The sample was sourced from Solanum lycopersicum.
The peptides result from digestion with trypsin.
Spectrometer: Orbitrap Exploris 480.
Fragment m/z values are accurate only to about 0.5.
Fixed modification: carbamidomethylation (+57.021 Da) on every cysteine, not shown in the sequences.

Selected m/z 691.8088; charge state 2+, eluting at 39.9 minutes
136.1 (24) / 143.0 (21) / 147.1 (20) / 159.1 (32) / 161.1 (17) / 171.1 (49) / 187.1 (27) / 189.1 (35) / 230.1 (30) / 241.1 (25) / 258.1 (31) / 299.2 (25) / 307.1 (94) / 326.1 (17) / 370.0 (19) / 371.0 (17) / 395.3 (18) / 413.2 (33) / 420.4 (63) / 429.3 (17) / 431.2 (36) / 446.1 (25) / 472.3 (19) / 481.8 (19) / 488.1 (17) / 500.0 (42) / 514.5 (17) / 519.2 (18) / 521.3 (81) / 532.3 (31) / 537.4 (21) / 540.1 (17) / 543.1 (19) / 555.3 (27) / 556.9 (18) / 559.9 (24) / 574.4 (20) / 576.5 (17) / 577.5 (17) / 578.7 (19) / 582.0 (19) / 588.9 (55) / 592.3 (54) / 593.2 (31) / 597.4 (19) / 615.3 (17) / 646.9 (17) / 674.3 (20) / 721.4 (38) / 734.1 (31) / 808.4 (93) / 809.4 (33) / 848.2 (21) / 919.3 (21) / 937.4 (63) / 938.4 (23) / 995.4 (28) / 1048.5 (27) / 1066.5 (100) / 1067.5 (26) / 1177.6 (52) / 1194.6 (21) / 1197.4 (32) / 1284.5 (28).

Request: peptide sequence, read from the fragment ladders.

The precursor at m/z 691.8088, charge 2+, has a neutral mass of 1381.603 Da.

Starting from water plus a proton (19.018), the y series reads from the C-terminus:
y1 147.1: +128.1 = K/Q
y2 307.1: +160.0 = C(+57.02)
y3 420.4: +113.3 = L/I
y4 521.3: +100.9 = T
y5 592.3: +71.0 = A
y6 721.4: +129.1 = E
y7 808.4: +87.0 = S
y8 937.4: +129.0 = E
y9 1066.5: +129.1 = E
y10 1194.6: +128.1 = K/Q
The gap from the last y ion to the whole peptide (MH+) is 188.0, which corresponds to possibly G + M, or S + T

We read the b series from the N-terminus, starting from a proton (1.007):
b2 189.1: +188.1 = possibly G + M, or S + T
b4 446.1: +257.0 = possibly A + W, or C(+57.02) + P, or E + K/Q, or R + T

So far the sequence reads <188.1>(K/Q)EESEATLC(K/Q), with masses in place of the unread parts. L is written for L/I.

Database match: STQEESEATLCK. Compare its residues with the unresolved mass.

188.1: ST, 188.080 by calculation
The whole peptide comes to 1381.603 Da, against 1381.603 measured.

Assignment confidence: 99%
Fragment matches: 147.1 y1, 161.1 a2, 171.1 b2-H2O, 189.1 b2, 299.2 b3-H2O, 307.1 y2, 420.4 y3, 429.3 b4-NH3, 446.1 b4, 521.3 y4, 574.4 y5-H2O, 592.3 y5, 721.4 y6, 808.4 y7, 809.4 y7 13C, 937.4 y8, 938.4 y8 13C, 1048.5 y9-H2O or a10, 1066.5 y9, 1067.5 y9 13C, 1194.6 y10